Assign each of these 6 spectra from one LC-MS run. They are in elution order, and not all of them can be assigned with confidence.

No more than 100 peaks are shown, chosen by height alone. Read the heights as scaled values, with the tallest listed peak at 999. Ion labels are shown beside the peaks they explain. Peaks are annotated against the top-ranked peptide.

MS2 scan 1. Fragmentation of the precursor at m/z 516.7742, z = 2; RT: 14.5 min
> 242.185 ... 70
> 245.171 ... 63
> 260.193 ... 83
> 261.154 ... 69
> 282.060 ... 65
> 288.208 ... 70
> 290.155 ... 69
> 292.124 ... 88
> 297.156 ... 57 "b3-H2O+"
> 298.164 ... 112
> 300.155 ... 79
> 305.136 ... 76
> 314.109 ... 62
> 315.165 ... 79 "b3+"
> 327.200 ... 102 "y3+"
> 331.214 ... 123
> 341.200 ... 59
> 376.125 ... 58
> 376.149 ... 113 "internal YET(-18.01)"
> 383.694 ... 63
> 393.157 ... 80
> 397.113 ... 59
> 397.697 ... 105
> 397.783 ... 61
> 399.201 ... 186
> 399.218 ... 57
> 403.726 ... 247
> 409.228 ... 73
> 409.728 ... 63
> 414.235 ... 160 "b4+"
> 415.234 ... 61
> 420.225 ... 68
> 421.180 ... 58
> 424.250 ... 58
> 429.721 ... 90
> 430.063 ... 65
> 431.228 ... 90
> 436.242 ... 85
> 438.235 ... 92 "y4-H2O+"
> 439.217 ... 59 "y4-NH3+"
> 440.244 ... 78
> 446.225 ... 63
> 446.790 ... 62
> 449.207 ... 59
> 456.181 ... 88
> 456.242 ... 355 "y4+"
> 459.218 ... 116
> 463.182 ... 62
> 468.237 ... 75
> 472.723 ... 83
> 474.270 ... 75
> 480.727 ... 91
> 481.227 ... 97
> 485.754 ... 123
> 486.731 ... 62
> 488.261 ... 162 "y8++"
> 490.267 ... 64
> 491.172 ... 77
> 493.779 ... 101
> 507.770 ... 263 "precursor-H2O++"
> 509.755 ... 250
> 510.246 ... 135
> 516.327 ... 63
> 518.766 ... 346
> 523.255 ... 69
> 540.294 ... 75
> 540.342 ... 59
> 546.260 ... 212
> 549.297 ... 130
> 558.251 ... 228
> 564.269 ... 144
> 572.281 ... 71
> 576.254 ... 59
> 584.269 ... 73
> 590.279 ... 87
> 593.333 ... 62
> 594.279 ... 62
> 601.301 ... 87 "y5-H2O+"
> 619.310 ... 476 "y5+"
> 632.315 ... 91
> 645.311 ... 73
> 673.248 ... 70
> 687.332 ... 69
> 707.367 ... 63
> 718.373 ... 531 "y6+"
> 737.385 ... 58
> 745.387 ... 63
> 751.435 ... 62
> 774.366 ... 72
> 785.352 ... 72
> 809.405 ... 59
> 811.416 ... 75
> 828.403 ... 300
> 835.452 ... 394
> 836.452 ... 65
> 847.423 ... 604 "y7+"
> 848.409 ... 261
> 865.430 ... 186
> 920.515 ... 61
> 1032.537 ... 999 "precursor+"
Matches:
1. GKEVYET(-18.01)PK (moderate, 75%)
2. GKEVYE(-18.01)TPK (very weak, 10%)
Positional isomers that this scan does not fully resolve.

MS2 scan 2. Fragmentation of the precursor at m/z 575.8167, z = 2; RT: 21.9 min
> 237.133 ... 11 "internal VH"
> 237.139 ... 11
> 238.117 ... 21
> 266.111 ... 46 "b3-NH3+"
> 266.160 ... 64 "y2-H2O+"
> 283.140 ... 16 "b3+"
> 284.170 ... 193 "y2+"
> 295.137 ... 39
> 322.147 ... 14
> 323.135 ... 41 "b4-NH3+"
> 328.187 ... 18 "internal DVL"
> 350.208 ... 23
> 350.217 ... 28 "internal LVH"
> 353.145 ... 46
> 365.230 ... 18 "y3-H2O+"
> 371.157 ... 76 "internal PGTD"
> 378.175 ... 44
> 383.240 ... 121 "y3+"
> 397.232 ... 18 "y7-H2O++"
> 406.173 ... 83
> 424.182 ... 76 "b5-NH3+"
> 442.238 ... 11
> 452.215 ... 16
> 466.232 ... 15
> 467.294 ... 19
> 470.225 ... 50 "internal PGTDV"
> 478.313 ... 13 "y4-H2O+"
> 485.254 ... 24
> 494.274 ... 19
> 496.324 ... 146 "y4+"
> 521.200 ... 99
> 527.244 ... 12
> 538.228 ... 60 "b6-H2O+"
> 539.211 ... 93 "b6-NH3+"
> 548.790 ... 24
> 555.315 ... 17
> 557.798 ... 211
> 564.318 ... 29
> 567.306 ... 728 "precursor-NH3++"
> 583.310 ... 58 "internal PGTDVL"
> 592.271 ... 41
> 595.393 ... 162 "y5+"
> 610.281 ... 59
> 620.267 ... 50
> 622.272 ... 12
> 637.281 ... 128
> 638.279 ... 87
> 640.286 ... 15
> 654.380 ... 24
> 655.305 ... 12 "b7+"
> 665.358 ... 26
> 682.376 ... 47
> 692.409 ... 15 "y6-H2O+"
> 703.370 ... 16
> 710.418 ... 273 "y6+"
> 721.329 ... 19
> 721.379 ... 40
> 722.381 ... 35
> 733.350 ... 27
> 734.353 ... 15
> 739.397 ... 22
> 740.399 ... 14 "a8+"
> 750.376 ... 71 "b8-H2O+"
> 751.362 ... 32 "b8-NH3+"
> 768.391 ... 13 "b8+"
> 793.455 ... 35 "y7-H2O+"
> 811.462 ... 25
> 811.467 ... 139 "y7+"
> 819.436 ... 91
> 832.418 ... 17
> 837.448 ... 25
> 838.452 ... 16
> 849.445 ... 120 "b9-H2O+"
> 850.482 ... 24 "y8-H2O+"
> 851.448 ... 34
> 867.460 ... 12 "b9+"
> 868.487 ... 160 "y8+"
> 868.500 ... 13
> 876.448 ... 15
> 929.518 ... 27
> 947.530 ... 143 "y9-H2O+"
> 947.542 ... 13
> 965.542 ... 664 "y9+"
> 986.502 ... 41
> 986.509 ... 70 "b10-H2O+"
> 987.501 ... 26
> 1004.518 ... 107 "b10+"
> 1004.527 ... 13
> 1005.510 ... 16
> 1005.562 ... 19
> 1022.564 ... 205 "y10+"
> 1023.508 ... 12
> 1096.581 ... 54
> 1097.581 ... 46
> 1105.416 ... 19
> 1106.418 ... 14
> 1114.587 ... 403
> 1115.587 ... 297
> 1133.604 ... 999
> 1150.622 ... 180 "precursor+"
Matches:
1. QGPGTDVLVHK (very strong, 99%)
Calculated monoisotopic mass: 1149.6142 Da
Error: +4.0 ppm
Matched intensity: 54%
Cleavage: one end was not made by the enzyme
Residues the ladder does not order: none

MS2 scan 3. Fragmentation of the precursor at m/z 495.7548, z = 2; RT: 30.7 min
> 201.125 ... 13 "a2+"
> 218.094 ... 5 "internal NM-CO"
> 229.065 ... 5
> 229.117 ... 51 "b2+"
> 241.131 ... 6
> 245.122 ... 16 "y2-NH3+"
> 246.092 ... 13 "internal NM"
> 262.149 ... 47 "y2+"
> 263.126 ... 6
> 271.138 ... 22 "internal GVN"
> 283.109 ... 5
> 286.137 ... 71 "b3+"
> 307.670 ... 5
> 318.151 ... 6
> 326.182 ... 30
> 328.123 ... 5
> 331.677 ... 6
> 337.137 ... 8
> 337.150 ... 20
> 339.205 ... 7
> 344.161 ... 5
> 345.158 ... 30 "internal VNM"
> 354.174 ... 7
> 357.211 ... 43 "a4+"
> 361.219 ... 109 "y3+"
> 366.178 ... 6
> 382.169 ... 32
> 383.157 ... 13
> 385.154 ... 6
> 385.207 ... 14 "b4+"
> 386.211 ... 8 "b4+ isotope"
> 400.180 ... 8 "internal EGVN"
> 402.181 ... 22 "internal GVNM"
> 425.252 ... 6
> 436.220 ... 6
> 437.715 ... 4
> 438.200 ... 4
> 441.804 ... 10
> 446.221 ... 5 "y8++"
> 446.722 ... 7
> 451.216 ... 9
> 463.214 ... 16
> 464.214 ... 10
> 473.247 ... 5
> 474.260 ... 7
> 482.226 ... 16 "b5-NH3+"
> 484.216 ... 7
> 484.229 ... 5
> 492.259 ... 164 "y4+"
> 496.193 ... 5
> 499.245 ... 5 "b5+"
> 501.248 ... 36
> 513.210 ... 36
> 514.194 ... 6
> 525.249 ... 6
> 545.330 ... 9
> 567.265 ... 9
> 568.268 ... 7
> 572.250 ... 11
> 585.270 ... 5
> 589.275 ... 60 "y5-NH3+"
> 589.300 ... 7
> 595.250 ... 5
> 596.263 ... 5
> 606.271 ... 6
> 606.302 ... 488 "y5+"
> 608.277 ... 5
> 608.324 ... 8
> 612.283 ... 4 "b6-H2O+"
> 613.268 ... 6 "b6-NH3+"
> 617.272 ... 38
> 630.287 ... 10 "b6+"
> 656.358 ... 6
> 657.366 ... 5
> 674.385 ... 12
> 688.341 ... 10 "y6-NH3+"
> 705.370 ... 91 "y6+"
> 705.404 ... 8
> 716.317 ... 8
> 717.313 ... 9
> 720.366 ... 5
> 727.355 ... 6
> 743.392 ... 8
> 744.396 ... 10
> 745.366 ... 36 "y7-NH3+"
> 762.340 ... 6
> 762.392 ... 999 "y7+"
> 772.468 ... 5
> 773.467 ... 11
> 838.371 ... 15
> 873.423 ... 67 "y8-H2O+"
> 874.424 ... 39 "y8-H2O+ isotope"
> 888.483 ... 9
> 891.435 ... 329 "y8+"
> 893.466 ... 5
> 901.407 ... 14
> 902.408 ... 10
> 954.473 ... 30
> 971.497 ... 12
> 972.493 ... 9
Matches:
1. VEGVNMVSR (very strong, 99%)
Calculated monoisotopic mass: 989.4964 Da
Error: -1.4 ppm
Matched intensity: 80%
Cleavage: one end was not made by the enzyme
Residues the ladder does not order: S8-R9

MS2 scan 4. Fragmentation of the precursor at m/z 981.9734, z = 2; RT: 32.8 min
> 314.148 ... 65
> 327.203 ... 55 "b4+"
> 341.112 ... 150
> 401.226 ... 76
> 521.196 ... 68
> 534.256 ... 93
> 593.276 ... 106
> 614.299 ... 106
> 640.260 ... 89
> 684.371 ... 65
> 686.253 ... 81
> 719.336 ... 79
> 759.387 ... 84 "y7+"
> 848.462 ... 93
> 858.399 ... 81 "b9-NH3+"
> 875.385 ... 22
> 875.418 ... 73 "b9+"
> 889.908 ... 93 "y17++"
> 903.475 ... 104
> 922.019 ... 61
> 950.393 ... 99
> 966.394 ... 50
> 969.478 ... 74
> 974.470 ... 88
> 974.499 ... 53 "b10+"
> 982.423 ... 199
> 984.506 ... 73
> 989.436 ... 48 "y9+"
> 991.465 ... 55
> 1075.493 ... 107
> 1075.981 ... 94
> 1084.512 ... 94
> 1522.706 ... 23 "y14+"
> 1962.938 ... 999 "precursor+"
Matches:
1. ALAANGDVYVN(+0.98)DAFSAAHR (moderate, 75%)

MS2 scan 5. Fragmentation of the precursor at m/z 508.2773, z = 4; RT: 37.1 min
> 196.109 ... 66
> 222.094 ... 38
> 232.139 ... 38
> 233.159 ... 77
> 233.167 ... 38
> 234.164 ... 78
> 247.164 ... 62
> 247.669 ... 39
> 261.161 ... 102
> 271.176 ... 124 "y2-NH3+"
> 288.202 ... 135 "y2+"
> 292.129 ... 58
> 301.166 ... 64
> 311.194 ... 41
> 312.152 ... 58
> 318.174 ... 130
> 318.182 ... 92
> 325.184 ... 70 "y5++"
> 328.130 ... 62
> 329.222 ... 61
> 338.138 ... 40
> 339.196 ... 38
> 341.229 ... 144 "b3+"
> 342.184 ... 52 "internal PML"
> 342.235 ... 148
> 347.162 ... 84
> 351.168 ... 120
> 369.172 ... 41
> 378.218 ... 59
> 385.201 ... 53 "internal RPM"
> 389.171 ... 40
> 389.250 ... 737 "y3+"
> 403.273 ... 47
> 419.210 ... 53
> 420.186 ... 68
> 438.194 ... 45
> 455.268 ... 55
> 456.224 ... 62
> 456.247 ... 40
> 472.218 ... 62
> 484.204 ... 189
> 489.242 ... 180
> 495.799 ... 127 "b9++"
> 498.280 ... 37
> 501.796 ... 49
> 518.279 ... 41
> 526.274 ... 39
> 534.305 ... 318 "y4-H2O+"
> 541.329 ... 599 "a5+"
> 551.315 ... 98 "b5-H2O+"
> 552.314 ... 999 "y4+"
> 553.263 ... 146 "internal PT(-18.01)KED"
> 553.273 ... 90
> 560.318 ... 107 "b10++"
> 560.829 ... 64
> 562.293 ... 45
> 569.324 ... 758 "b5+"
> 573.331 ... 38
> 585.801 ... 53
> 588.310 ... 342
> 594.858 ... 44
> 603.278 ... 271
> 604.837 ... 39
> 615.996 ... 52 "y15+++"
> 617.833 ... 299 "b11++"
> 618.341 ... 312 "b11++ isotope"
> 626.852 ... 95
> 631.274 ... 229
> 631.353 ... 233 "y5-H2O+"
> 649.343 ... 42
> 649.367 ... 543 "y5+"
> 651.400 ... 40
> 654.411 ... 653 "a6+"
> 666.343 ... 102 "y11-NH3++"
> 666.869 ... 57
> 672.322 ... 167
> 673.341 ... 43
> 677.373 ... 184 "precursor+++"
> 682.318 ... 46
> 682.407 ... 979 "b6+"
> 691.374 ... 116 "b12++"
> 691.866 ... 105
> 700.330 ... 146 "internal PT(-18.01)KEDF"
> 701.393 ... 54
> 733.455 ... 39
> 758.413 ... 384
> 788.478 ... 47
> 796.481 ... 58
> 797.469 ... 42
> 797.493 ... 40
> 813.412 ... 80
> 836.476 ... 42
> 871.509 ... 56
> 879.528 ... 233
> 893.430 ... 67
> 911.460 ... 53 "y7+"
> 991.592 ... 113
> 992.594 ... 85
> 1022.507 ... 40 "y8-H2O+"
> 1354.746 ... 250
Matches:
1. ALRPMLPT(-18.01)KEDFPYTIR (moderate, 80%)
2. ALRPMLPTKE(-18.01)DFPYTIR (very weak, 5%)
Positional isomers that this scan does not fully resolve.

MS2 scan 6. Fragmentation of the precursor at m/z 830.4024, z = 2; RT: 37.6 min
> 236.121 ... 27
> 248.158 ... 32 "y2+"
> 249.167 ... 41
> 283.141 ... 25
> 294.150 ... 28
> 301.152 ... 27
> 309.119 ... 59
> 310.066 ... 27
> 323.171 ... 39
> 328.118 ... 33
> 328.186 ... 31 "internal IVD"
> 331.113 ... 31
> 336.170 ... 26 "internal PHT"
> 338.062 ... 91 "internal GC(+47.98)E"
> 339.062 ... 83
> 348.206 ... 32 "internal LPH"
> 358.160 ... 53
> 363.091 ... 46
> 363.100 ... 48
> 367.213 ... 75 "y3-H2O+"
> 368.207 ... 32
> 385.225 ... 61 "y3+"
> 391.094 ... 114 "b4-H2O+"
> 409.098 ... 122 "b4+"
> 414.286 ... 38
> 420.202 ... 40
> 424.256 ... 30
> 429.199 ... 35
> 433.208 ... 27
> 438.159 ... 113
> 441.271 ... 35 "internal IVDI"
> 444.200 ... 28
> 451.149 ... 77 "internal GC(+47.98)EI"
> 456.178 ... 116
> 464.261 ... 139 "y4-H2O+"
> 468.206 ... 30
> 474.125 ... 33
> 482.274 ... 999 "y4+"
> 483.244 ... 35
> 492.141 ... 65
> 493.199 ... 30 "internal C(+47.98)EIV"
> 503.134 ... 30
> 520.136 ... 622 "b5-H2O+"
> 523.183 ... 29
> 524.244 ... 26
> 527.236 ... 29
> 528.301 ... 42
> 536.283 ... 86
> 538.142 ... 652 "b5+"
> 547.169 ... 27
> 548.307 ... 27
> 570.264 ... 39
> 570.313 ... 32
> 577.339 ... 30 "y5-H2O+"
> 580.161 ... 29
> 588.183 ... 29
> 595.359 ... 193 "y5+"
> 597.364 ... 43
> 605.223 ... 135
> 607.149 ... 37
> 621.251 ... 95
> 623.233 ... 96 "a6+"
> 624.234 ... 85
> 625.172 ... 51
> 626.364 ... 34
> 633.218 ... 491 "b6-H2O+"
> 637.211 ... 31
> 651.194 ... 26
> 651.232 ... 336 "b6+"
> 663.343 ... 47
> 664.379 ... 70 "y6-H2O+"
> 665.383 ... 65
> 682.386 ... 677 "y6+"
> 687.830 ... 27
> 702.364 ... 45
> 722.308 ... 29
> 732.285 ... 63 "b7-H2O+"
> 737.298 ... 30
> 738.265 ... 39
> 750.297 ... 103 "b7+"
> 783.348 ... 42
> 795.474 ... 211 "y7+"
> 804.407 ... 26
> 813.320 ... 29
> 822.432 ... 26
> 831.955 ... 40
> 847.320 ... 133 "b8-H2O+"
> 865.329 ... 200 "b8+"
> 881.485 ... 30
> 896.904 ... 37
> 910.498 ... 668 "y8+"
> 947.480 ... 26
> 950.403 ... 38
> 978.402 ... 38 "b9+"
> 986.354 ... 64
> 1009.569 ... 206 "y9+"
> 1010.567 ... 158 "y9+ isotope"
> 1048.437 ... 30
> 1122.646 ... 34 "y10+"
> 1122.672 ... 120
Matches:
1. EAGC(+47.98)EIVDISLPHTK (strong, 85%)
Calculated monoisotopic mass: 1658.7822 Da
Error: +4.9 ppm
Matched intensity: 70%
Residues the ladder does not order: E1-C4, T14-K15

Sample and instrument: The biological material was derived from Caulobacter vibrioides NA1000. Experimental condition: strain: NA1000; material: whole cells. Digest: trypsin. Run on timsTOF Pro.